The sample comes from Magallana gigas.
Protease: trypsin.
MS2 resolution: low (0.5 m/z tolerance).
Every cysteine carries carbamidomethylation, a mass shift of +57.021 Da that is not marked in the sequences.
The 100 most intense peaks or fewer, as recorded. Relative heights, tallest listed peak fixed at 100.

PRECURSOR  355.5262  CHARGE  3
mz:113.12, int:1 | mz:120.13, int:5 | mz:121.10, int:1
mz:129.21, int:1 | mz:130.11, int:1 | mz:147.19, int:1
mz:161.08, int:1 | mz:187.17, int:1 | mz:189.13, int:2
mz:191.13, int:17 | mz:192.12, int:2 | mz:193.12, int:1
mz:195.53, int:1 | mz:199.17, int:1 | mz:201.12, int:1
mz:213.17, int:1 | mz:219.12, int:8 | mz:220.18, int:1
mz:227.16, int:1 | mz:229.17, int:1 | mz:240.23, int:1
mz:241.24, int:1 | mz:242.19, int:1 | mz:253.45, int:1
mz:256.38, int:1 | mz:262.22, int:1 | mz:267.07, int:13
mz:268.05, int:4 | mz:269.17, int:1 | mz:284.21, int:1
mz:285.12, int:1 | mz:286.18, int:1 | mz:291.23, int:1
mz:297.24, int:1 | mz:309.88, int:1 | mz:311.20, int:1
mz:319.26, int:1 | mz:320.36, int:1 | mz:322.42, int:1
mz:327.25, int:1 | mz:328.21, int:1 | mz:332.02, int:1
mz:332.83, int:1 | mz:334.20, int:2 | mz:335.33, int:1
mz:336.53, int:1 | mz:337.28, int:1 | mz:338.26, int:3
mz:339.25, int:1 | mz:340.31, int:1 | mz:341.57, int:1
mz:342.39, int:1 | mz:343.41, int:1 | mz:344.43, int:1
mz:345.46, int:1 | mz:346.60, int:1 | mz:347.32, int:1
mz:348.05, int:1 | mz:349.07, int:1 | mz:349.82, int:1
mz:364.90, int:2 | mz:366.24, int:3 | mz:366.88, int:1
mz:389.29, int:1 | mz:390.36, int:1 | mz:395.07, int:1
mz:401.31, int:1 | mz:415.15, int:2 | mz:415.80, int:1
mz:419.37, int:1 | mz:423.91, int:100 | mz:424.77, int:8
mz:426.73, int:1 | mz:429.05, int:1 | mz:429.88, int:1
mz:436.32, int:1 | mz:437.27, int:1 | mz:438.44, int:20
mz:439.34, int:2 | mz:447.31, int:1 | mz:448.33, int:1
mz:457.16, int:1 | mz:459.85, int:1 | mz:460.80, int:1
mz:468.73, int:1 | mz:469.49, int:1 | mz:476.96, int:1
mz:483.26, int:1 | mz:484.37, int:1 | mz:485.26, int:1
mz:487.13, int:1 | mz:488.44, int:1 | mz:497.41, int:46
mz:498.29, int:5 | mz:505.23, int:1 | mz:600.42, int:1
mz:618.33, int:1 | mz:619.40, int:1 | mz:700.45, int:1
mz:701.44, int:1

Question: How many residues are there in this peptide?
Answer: It has 9 residues.

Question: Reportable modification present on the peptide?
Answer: Nope.

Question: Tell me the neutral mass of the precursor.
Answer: That works out to 1063.557 Da: (m/z − 1.00728) × 3.

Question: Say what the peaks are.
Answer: 366.24 (y6^2+), 423.91 (y7^2+ +D), 497.41 (y8^2+ +F), 219.12 (b2 +AF), 338.26 (b6^2+), 191.13 (a2), 120.13 (Imm-F)

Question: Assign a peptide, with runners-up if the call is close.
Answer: AFDLLDKDK [99%]

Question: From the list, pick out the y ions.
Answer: y6, y7 and y8.

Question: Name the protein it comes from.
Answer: Uncharacterized protein (A0A8W8MC12), residues 486 to 494 (other genes whose proteins hold it: 9).